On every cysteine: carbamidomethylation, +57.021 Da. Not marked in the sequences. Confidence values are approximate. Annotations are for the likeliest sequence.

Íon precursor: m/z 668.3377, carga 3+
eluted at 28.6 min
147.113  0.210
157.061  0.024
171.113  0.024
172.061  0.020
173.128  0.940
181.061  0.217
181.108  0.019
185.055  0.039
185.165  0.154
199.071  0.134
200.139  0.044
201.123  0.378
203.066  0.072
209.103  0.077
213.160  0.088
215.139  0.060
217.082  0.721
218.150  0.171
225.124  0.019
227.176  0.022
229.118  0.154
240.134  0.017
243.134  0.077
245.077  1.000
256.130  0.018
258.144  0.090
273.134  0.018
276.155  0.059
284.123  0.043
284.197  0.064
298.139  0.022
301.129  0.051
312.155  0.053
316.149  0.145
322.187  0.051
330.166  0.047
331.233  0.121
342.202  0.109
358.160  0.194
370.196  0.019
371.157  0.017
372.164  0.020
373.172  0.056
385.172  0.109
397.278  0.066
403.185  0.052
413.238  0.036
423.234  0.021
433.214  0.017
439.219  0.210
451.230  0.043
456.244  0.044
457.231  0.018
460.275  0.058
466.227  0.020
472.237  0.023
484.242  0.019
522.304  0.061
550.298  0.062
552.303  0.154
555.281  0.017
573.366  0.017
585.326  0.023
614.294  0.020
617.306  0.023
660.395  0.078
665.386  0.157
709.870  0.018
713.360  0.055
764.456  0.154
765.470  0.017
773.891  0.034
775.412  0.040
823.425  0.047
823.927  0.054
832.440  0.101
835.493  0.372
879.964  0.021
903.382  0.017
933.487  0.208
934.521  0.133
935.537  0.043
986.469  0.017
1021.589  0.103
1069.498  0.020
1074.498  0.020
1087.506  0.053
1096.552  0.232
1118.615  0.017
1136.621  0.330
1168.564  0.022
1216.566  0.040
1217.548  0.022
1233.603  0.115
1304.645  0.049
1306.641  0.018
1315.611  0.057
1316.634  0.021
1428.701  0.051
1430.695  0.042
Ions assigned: [(147.113, "y1 +K"), (218.150, "y2 +A"), (331.233, "y3 +L"), (460.275, "y4 +E"), (573.366, "y5 +L"), (660.395, "y6 +S"), (775.412, "y7 +D"), (832.440, "y8 +G"), (933.487, "y9 +T"), (1096.552, "y10 +Y"), (1233.603, "y11 +H"), (617.306, "y11(2+)"), (1304.645, "y12 +A"), (773.891, "y14(2+) +EL"), (823.425, "y15(2+) +V"), (879.964, "y16(2+) +I"), (245.077, "b2 +DE"), (358.160, "b3 +I"), (457.231, "b4 +V"), (200.139, "y2-H2O"), (201.123, "y2-NH3"), (322.187, "y6-NH3(2+)"), (1216.566, "y11-NH3"), (439.219, "b4-H2O"), (217.082, "a2"), (330.166, "a3"), (181.108, "internal AH-CO"), (185.055, "internal DS-H2O"), (185.165, "internal IV-CO"), (203.066, "internal DS"), (209.103, "internal AH"), (213.160, "internal IV"), (215.139, "internal EI-CO"), (225.124, "internal EI-H2O"), (229.118, "internal VE"), (243.134, "internal EI"), (273.134, "internal HY-CO"), (301.129, "internal HY"), (342.202, "internal EIV"), (372.164, "internal AHY"), (373.172, "internal GDSL"), (413.238, "internal VELA"), (451.230, "internal ELAH"), (823.927, "y15(2+) isotope")]
ID: DEIVELAHYTGDSLELAK
ID confidence: 99%
Alternative assignments: none close
PTMs: none
Mass error: +0.9 ppm
Matched intensity: 55%
Bonds covered: 15 of 17
Protein match: Quinolinate synthase (nadA, O25910)
Position in protein: 30-47
Taxon: Helicobacter pylori
Precursor neutral mass: 2001.991 Da
Residues whose order the peaks leave open: D1-E2, E5-L6
Likely co-fragmented peptide: SLDSVAVLLYEK (2+, m/z 668.87): y2 276.155, b3 316.149, b4 403.185, y4 552.303, y5 665.386, y6 764.456, y7 835.493, y9 1021.589, y10 1136.621

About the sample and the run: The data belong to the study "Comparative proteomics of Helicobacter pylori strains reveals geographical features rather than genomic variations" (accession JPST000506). Experimental condition: organism: Helicobacter pylori. The proteins underwent trypsin digestion.